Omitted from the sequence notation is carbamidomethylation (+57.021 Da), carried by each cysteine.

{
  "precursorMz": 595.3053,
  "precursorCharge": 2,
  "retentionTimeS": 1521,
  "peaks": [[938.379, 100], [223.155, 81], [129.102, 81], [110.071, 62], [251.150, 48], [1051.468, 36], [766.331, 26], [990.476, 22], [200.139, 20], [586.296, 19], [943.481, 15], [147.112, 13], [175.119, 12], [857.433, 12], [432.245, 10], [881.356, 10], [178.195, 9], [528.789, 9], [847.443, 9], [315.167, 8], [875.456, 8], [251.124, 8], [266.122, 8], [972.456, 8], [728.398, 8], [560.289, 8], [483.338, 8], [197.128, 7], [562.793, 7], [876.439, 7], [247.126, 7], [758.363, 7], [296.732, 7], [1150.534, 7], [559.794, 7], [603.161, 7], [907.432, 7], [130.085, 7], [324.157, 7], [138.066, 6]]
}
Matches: {"KADGALTQEEK": "moderate, 65%"}
Labelled peaks: 147.112 (y1); 875.456 (y8); 990.476 (y9); 200.139 (b2); 315.167 (b3); 129.102 (y1-H2O); 130.085 (y1-NH3); 857.433 (y8-H2O); 972.456 (y9-H2O); 586.296 (p-H2O++)

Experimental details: The sample was prepared from Homo sapiens. Sample details: material: retinal pigment epithelium, organelle-enriched fraction; clinical group: early AMD (Minnesota Grading System stage 2). Protease: trypsin. Instrument = Orbitrap Fusion Lumos.